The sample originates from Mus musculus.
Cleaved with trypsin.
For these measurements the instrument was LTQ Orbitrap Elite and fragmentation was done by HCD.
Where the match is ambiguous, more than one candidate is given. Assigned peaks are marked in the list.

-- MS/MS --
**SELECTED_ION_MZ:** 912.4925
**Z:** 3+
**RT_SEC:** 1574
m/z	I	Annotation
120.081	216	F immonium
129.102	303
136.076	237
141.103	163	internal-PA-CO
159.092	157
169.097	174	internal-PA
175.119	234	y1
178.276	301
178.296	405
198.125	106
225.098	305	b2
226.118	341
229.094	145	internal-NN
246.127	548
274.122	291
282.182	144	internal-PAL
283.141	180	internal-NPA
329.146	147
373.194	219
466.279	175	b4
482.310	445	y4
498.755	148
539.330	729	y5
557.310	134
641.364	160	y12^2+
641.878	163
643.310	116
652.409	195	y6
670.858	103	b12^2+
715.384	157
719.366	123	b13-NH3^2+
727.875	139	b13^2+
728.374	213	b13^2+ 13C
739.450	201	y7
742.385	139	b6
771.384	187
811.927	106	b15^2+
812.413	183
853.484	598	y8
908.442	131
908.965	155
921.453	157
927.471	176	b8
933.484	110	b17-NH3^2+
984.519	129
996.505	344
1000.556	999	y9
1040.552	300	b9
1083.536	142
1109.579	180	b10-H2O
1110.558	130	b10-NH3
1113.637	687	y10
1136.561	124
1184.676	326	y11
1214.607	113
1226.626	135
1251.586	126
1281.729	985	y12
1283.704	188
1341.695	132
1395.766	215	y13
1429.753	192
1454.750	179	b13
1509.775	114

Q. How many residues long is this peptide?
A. It has 25 residues.

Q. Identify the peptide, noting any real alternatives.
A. SHKLFENALSVNNPALFNSLGPPLR
ID confidence: 99%